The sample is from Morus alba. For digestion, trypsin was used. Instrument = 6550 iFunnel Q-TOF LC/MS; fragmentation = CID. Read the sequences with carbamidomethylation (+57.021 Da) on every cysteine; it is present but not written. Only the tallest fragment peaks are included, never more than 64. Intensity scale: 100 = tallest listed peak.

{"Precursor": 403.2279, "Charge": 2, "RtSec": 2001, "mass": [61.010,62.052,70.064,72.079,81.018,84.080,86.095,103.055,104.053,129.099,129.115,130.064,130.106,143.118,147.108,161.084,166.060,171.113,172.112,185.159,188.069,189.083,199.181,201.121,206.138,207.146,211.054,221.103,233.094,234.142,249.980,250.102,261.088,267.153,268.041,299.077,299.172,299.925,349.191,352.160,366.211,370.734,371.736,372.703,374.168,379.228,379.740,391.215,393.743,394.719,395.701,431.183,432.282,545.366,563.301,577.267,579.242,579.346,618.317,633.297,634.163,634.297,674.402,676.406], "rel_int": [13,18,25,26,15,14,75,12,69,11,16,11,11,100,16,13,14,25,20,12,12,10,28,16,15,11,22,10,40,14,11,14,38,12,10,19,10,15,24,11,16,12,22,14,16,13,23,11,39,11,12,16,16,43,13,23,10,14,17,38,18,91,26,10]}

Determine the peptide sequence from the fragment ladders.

Precursor record: m/z 403.2279 | charge 2+ | neutral mass 804.441 Da.

y series, C-terminal residue first, counted from water plus a proton (19.018):
y2 234.142: +215.124 = a gap that may be K + S (this step gives no order)
y4 432.282: +198.140 = tentatively V + V
y5 545.366: +113.084 = L/I
y6 674.402: +129.036 = E
The whole peptide (MH+) lies 131.05 above the last y ion, matching M

b series, read from the N-terminus, starting from a proton (1.007):
b2 261.088: +260.081 = a gap that may be E + M (this step gives no order)
b3 374.168: +113.080 = L/I

These singly charged ions give only part of the sequence: MEL{198.140}{215.124}. Mass does not tell L from I, so L stands for either.

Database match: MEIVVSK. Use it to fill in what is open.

Gap 198.140 -> VV (198.137)
Gap 215.124 -> SK (215.127)
Total: 804.442 Da calculated, 804.441 Da from the precursor.

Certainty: fairly high, 95%
Annotation: imm. V = 72.079; imm. K-NH3 = 84.080; imm. L/I = 86.095; imm. M = 104.053; a2 = 233.094; y2 = 234.142; b2 = 261.088; b3 = 374.168; p-NH3^2 = 394.719; y4 = 432.282; y5 = 545.366; y6 = 674.402